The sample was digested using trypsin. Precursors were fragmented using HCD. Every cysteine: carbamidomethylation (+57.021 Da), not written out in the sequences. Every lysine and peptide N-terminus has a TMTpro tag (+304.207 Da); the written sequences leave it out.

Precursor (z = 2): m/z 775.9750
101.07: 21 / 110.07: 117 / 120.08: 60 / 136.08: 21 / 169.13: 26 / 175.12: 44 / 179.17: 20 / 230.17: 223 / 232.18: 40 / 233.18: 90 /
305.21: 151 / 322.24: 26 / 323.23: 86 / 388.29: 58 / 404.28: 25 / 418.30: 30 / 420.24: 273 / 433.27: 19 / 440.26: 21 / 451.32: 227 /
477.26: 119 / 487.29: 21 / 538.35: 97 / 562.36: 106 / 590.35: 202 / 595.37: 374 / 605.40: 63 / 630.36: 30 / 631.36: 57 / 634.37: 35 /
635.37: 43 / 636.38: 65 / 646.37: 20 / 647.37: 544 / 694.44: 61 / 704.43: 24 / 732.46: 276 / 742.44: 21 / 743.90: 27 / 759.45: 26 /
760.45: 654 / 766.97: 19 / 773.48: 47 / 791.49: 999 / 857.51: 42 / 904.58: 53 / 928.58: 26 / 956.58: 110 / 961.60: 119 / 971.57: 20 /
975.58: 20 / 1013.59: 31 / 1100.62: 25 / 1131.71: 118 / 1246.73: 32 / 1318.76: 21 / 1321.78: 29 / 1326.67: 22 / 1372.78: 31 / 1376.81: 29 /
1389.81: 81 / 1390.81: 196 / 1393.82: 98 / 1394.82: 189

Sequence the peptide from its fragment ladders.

For the precursor at m/z 775.9750 in charge state 2+, the neutral mass is 1549.935 Da.

y ions read from the C-terminal end; the starting point is water plus a proton (19.018):
y1 451.32: +432.30 = K(+304.21)
y2 538.35: +87.03 = S
y3 595.37: +57.02 = G
y4 694.44: +99.07 = V
y5 791.49: +97.05 = P
y6 904.58: +113.09 = L/I
y7 961.60: +57.02 = G
y9 1131.71: +170.11 = maybe A + V, or G + L/I; order not shown
MH+ exceeds the last y ion by 419.23, corresponding to D with the terminal +304.21

Take a proton (1.007) as the start and read the b series from the N-terminus:
b1 420.24: +419.23 = D with the terminal +304.21
b2 477.26: +57.02 = G
b3 590.35: +113.09 = L/I
b4 647.37: +57.02 = G
b5 760.45: +113.08 = L/I
b6 857.51: +97.06 = P
b7 956.58: +99.07 = V
b8 1013.59: +57.01 = G
b9 1100.62: +87.03 = S
From the last b ion to the whole peptide (MH+ - H2O): 432.31 = K(+304.21)

The matching peptide is DGLGLPVGSK; 1549.932 Da is its calculated mass. The masses do not tell L from I, so that choice is not read from the ladders.

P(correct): 99%
Ions assigned:
451.32,y1
538.35,y2
595.37,y3
694.44,y4
791.49,y5
904.58,y6
961.60,y7
1131.71,y9
420.24,b1
477.26,b2
590.35,b3
647.37,b4
760.45,b5
857.51,b6
956.58,b7
1013.59,b8
1100.62,b9
773.48,y5-H2O
742.44,b5-H2O
562.36,a3
732.46,a5
928.58,a7
766.97,parent-H2O++
305.21,cleaved tag